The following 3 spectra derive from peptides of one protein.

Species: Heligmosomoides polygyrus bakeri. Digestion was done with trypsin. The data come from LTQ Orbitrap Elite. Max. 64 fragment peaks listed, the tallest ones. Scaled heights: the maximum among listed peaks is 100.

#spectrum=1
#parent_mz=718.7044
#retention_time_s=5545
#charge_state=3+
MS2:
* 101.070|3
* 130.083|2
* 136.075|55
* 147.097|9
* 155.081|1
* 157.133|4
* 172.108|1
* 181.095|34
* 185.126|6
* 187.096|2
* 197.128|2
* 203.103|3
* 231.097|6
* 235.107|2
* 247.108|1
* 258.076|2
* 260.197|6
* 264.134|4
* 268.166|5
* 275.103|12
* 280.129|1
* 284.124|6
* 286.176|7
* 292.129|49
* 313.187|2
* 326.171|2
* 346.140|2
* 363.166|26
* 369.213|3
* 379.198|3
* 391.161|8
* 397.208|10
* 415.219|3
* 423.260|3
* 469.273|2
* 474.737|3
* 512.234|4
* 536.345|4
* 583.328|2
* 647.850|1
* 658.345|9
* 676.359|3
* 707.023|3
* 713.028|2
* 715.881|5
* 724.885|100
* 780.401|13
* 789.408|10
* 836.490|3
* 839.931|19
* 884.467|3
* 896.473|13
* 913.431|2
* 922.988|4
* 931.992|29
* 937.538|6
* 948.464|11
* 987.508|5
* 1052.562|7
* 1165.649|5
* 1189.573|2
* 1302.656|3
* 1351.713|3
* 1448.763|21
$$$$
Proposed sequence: YQALTEPGELDTGKDLYIK
Estimated confidence: 0.99
Assigned peaks:
101.070: immonium Q
136.075: immonium Y
155.081: int(PG)
203.103: int(TE-CO)
231.097: int(TE)
260.197: y2
264.134: a2
268.166: int(ALT-H2O)
275.103: b2-NH3
284.124: int(EPG)
286.176: int(ALT)
292.129: b2
313.187: int(QAL)
346.140: b3-NH3
363.166: b3
397.208: int(PGEL)
415.219: int(ALTE)
423.260: y3
469.273: y8++
512.234: int(PGELD)
536.345: y4
583.328: y10++
647.850: y11++
676.359: y12++
713.028: p-NH3+++
715.881: y13-H2O++
724.885: y13++
780.401: y14-H2O++
789.408: y14++
836.490: y7
839.931: y15++
896.473: y16++
922.988: y17-H2O++
931.992: y17++
937.538: y8
987.508: y18-NH3++
1052.562: y9
1165.649: y10
1351.713: y12
1448.763: y13

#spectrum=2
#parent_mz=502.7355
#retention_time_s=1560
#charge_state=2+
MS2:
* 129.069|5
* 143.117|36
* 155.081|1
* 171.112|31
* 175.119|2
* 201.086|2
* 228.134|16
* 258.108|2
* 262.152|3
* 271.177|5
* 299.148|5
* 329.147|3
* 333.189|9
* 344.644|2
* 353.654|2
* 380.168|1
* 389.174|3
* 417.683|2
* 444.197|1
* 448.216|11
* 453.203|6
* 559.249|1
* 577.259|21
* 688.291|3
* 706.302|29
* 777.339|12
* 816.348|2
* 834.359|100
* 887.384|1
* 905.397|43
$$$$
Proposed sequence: VAGAEEDASR
Estimated confidence: 0.99
Assigned peaks:
143.117: a2
171.112: b2
175.119: y1
201.086: int(AE)
228.134: b3
258.108: int(GAE)
262.152: y2
329.147: int(AGAE)
333.189: y3
353.654: y6++
380.168: y7-H2O++
389.174: y7++
417.683: y8++
444.197: y9-H2O++
448.216: y4
453.203: y9++
559.249: y5-H2O
577.259: y5
688.291: y6-H2O
706.302: y6
777.339: y7
816.348: y8-H2O
834.359: y8
887.384: y9-H2O
905.397: y9

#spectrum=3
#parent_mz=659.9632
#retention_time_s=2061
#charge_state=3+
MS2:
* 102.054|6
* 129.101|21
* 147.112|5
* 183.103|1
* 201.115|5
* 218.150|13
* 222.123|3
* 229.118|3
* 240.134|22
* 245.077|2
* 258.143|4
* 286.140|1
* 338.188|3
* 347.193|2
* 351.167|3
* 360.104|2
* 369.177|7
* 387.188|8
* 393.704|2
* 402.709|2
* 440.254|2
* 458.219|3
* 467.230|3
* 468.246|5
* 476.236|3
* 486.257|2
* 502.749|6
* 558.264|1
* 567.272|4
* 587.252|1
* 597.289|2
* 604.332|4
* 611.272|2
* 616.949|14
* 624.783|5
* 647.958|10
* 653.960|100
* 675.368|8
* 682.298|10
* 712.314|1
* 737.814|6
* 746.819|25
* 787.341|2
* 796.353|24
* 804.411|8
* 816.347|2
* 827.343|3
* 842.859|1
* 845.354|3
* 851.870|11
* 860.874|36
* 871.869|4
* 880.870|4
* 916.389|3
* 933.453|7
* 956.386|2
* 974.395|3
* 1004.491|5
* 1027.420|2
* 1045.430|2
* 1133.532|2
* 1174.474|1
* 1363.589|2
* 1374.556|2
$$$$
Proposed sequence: EKEVEDDEAEEAKEEAK
Estimated confidence: 0.99
Assigned peaks:
102.054: a1
129.101: y1-H2O
147.112: y1
218.150: y2
229.118: int(EV)
240.134: b2-H2O
245.077: int(ED)
258.143: b2
338.188: y6++
347.193: y3
360.104: int(EDD)
369.177: b3-H2O
387.188: b3
393.704: y7-H2O++
402.709: y7++
467.230: y8++
468.246: b4-H2O
476.236: y4
486.257: b4
502.749: y9++
558.264: y10-H2O++
567.272: y10++
597.289: b5-H2O
604.332: y5
616.949: y16+++
624.783: y11++
653.960: p-H2O+++
675.368: y6
682.298: y12++
712.314: b6-H2O
737.814: y13-H2O++
746.819: y13++
787.341: y14-H2O++
796.353: y14++
804.411: y7
816.347: b14++
827.343: b7-H2O
845.354: b7
851.870: y15-H2O++
860.874: y15++
871.869: b15-H2O++
880.870: b15++
916.389: b16++
933.453: y8
956.386: b8-H2O
974.395: b8
1004.491: y9
1027.420: b9-H2O
1045.430: b9
1133.532: y10
1174.474: b10
1363.589: y12
1374.556: b12

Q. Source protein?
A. Heat shock protein 90 (HPBE_LOCUS7885, A0A183FL08).

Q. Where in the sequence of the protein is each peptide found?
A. YQALTEPGELDTGKDLYIK (54-72), EKEVEDDEAEEAKEEAK (220-236), VAGAEEDASR (697-706).

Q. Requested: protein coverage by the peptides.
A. 46 of 711 residues; coverage 6%.